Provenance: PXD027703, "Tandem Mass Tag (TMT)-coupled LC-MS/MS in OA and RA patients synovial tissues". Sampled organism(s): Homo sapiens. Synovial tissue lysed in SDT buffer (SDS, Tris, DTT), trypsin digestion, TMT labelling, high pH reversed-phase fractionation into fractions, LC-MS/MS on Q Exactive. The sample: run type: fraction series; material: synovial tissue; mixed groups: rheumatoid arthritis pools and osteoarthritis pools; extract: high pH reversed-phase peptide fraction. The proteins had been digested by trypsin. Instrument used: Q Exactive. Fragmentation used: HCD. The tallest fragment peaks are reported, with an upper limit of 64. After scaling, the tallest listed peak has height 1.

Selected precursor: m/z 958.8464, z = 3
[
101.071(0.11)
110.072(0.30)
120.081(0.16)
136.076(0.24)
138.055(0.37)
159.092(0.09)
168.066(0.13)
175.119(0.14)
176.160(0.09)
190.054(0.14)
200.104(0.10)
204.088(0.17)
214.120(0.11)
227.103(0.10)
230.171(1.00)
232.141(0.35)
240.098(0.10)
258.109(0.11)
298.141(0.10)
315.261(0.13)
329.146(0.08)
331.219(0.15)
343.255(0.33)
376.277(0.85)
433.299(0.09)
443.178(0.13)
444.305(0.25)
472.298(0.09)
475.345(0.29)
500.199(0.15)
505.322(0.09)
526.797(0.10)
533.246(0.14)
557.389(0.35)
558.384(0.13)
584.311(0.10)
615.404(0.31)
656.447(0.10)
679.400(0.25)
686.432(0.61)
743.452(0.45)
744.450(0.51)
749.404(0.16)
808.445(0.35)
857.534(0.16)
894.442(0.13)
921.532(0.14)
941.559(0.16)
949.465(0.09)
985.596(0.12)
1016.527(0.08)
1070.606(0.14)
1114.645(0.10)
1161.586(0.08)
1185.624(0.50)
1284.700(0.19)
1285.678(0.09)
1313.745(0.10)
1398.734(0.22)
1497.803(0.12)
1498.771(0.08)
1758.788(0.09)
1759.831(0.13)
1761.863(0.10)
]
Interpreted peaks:
m/z 376.277: y1+
m/z 475.345: y2+
m/z 679.400: y4+
m/z 808.445: y5+
m/z 921.532: y6+
m/z 343.255: b1+
m/z 444.305: b2+
m/z 557.389: b3+
m/z 686.432: b4+
m/z 743.452: b5+
m/z 941.559: b7+
m/z 1070.606: b8+
m/z 1185.624: b9+
m/z 1284.700: b10+
m/z 1398.734: b11+
m/z 1497.803: b12+
m/z 558.384: y3-CH4SO+
m/z 615.404: y4-CH4SO+
m/z 744.450: y5-CH4SO+
m/z 857.534: y6-CH4SO+
m/z 985.596: y7-CH4SO+
m/z 315.261: a1+
m/z 200.104: int. AQ
m/z 214.120: int. VN
m/z 240.098: int. QE-H2O
m/z 258.109: int. QE
m/z 329.146: int. DVN
m/z 443.178: int. PTED
m/z 101.071: imm Q
m/z 230.171: cleaved tag
Interpretation: (+229.16)-ITLEGPTEDVNVAQEQIEGM(+15.99)VK(+229.16) (99%)
Backbone bonds with an ion: 16 of 21; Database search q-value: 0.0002; Neutral mass: 2873.517 Da